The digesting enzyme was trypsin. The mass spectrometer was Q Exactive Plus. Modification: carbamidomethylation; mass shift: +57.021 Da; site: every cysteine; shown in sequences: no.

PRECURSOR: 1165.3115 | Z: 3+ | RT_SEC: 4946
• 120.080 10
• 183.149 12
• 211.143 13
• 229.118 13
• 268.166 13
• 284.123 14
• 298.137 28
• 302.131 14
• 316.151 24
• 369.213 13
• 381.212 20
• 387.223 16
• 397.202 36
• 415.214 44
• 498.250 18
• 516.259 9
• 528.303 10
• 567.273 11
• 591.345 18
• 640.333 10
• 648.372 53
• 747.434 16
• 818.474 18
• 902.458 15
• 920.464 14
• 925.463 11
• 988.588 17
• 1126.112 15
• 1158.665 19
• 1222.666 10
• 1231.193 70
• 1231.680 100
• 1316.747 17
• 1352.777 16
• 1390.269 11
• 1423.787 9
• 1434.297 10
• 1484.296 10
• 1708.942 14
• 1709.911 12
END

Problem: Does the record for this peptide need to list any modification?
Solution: No, nothing to report.

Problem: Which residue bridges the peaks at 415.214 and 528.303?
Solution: The match is leucine or isoleucine (L/I): gap 113.089, residue mass 113.084.

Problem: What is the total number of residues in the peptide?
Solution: It has 35 residues.

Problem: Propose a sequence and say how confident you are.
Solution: IDSVITSFGLPLGPFQLGDLAGHGIGLAVGPIYAK
Est. probability: 0.99

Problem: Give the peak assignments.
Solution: 381.212 (y3 +YAK); 591.345 (y5 +PI); 648.372 (y6 +G); 747.434 (y7 +V); 818.474 (y8 +A); 988.588 (y10 +GL); 1158.665 (y12 +GI); 1352.777 (y14 +GH); 1423.787 (y15 +A); 1708.942 (y18 +GDL); 1126.112 (y23^2+); 1231.193 (y25^2+ +PL); 229.118 (b2 +ID); 316.151 (b3 +S); 415.214 (b4 +V); 528.303 (b5 +I); 920.464 (b9); 1222.666 (y25-NH3^2+); 298.137 (b3-H2O); 397.202 (b4-H2O); 902.458 (b9-H2O); 387.223 (a4); 183.149 (internal LP-CO); 211.143 (internal LP); 268.166 (internal GLP); 120.080 (imm. F)

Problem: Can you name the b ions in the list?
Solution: b2, b3, b4, b5 and b9.

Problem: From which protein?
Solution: Peroxisomal fatty acid beta-oxidation multifunctional protein AIM1 (AIM1, Q9ZPI6), residues 519 to 553; the same sequence is also encoded elsewhere (other genes: 1).

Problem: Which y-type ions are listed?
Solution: y3, y5, y6, y7, y8, y10, y12, y14, y15, y18, y23 and y25.